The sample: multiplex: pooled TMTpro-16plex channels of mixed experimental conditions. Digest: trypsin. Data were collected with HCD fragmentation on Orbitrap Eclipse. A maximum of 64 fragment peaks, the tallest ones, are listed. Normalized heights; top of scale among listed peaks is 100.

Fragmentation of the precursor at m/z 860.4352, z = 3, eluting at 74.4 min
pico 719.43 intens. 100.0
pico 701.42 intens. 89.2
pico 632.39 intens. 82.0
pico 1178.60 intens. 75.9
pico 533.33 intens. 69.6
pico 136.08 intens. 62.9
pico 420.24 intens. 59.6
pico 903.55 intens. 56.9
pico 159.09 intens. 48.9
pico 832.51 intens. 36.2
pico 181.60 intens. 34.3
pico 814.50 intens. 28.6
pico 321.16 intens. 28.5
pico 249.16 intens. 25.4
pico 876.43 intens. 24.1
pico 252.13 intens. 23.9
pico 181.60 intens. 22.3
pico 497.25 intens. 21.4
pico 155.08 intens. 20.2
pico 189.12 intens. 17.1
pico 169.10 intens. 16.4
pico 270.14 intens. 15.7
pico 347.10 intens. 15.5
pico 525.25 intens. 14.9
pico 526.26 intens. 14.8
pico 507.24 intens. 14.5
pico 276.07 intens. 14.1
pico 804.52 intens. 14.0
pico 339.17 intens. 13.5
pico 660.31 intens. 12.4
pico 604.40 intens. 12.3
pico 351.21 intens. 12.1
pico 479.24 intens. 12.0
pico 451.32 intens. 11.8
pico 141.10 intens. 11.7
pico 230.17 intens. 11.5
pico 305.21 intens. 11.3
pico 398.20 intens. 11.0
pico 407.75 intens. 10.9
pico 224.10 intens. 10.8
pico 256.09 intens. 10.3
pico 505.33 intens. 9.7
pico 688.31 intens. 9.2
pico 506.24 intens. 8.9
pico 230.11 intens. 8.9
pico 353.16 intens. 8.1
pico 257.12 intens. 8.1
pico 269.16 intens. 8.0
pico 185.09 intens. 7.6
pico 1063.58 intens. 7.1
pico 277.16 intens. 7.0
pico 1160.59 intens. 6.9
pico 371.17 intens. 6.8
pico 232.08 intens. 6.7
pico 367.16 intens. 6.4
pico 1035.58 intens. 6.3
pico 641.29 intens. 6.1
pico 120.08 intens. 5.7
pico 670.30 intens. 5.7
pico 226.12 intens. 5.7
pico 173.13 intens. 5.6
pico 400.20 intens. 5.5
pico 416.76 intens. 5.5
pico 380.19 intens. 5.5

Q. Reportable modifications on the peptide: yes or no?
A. Yes, the peptide carries a TMTpro tag on the N-terminus and carbamidomethylation on C7.

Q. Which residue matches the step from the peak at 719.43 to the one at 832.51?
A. The gap equals 113.08 and corresponds to leucine or isoleucine (L/I), which has a residue mass of 113.08.

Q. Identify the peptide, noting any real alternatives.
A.
1. (tmtpro)-DLVSLAC(cam)DPATQQPGPSWYLG (near certain)

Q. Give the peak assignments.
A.
ion	m/z
y2	189.12
y8	876.43
b1	420.24
b2	533.33
b3	632.39
b4	719.43
b5	832.51
b6	903.55
b7	1063.58
b8	1178.60
b4-H2O	701.42
b5-H2O	814.50
b8-H2O	1160.59
a2	505.33
a3	604.40
a5	804.52
a7	1035.58
PA-CO internal	141.10
PG internal	155.08
PA internal	169.10
PS internal	185.09
QP internal	226.12
TQ internal	230.11
AC(cam) internal	232.08
YL-CO internal	249.16
PGP internal	252.13
QQ internal	257.12
PAT internal	270.14
C(cam)D internal	276.07
YL internal	277.16
PGPS internal	339.17
AC(cam)D internal	347.10
PSW-H2O internal	353.16
PSW internal	371.17
QPGP internal	380.19
PATQ internal	398.20
PGPSW internal	525.25
PATQQ internal	526.26
PGPSWY internal	688.31
imm. Y	136.08
imm. W	159.09
whole tag	305.21

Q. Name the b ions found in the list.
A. b1, b2, b3, b4, b5, b6, b7 and b8.

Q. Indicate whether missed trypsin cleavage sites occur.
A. None.